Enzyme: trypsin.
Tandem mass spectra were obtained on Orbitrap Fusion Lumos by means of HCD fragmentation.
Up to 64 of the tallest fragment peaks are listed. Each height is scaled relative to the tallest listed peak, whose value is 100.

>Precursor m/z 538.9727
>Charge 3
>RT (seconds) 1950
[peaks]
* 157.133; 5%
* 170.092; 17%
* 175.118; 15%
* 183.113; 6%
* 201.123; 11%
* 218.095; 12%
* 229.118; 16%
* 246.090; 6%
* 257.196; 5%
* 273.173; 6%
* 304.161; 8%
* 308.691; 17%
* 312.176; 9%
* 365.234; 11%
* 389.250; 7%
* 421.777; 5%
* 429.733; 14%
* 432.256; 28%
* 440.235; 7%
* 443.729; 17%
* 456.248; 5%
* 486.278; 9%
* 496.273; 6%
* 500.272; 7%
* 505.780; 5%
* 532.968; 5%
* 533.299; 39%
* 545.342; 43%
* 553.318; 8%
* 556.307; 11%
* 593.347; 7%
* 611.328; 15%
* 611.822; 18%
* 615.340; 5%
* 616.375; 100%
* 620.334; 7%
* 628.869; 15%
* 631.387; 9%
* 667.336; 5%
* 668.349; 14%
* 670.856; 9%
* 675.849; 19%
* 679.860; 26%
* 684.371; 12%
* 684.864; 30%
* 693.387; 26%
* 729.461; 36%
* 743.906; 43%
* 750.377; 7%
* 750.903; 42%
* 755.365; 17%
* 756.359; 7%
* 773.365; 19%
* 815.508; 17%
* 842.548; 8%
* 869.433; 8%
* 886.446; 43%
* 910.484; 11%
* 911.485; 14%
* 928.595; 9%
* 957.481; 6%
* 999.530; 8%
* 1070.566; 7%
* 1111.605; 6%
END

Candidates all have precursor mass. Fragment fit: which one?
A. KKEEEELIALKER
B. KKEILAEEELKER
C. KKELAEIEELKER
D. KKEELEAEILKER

A fits best. Matches among the b and y ions: 21 for A, 10 for B, 10 for C and 11 for D.

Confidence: confident, 99%
Explained peaks: 175.118 is y1 | 257.196 is b2 | 273.173 is y4²⁺ | 304.161 is y2 | 308.691 is y5²⁺ | 365.234 is y6²⁺ | 421.777 is y7²⁺ | 432.256 is y3 | 443.729 is b7²⁺ | 496.273 is y12³⁺ | 500.272 is b8²⁺ | 532.968 is precursor-H2O³⁺ | 533.299 is precursor-NH3³⁺ | 545.342 is y4 | 615.340 is y10²⁺ | 616.375 is y5 | 670.856 is y11-H2O²⁺ | 679.860 is y11²⁺ | 729.461 is y6 | 743.906 is y12²⁺ | 755.365 is b6-H2O | 773.365 is b6 | 842.548 is y7 | 869.433 is b7-NH3 | 886.446 is b7 | 999.530 is b8 | 1070.566 is b9